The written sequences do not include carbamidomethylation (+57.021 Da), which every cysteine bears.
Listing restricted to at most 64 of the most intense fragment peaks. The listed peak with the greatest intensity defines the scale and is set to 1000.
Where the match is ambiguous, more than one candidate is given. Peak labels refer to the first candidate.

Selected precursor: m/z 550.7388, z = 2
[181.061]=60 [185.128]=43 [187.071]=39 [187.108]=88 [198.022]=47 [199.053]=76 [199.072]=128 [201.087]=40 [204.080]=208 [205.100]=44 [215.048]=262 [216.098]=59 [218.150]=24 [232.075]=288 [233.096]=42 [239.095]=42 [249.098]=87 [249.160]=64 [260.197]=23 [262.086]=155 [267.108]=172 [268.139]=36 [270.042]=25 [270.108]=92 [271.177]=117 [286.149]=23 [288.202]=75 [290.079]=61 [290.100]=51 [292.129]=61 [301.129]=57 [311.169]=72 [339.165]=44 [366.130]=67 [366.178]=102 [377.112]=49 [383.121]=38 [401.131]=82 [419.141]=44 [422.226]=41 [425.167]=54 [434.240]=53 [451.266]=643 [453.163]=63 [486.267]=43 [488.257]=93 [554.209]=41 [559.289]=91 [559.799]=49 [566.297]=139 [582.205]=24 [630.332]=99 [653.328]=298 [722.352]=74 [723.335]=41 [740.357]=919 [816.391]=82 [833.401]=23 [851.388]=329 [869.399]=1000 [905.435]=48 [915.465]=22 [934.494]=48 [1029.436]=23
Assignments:
869.399 y7+
740.357 y6+
451.266 y3+
851.388 y7-H2O+
653.328 y5+
232.075 b2+
204.080 a2+
262.086 int(CE-CO)
566.297 y4+
271.177 y2-NH3+
288.202 y2+
722.352 y6-H2O+
366.130 int(SDY)
453.163 int(SSDY)
290.079 int(CE)
434.240 y3-NH3+
290.100 int(SSD)
377.112 int(CES)
419.141 int(ESSD)
723.335 y6-NH3+
1029.436 y8+
Peptide: ACESSDYIR
Confidence: almost certain
PTMs: only the fixed ones
Formula: C44H69N13O18S
Monoisotopic mass: 1099.4604 Da
Mass error: +2.4 ppm
Intensity explained: 63%
Protein match: Tubulin gamma chain (LMXM_25_0960, E9AXH4)
Location: 437-445
Organism: Leishmania mexicana
Precursor neutral mass: 1099.463 Da

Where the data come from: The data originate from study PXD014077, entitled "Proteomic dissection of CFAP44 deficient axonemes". The sample material stems from Leishmania mexicana MHOM/GT/2001/U1103. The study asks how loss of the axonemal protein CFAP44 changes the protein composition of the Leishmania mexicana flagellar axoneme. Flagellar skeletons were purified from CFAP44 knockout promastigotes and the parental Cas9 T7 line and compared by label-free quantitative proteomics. Experimental condition: strain: MHOM/GT/2001/U1103 Cas9 T7; material: flagellar skeletons (axonemes) of promastigotes; genotype: parental (Cas9 T7); extract: detergent- and salt-insoluble flagellar skeleton fraction. The protein sample was treated with trypsin for digestion. The measurements used Q Exactive as the mass spectrometer and HCD for fragmentation.